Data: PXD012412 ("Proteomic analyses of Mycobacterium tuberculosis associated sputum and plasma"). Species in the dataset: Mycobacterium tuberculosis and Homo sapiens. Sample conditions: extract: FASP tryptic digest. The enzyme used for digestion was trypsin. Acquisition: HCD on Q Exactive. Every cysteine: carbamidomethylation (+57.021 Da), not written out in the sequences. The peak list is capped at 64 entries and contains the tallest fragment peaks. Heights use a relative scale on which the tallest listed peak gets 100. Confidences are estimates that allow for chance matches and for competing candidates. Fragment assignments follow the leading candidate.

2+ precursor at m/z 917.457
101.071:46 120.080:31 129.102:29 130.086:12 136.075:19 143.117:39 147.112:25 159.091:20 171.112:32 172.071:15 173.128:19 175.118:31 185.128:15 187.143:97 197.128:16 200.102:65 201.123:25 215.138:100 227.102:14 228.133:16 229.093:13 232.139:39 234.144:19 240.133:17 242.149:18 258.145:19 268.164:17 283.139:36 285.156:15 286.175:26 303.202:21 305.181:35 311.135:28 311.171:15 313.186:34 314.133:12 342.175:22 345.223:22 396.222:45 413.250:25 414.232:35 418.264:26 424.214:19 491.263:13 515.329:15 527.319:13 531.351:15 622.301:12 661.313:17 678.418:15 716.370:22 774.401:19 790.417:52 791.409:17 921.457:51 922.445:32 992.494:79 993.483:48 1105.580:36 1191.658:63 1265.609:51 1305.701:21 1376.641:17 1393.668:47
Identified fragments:
mz,ion
175.118,y1+ +R
232.139,y2+ +G
345.223,y3+ +L
515.329,y5+ +GL
790.417,y7+ +GW[Dioxidation]
921.457,y8+ +M
992.494,y9+ +A
1105.580,y10+ +L
1265.609,y11+ +C
1393.668,y12+ +Q
171.112,b2+ +LG
285.156,b3+ +N
342.175,b4+ +G
716.370,y6-NH3+
1376.641,y12-NH3+
424.214,b5-NH3+
143.117,a2+
229.093,int(GNG)
101.071,immonium Q
159.091,immonium W
Sequence: LGNGVQCLAMGW[Dioxidation]GLLGR - 0.90
Modified residues: dioxidation on W12 | Monoisotopic mass: 1832.9026 Da | Cleavages seen: 13 of 16 | Organism: Homo sapiens | Order taken from the database: L1-G2, G11-W12, G13-L14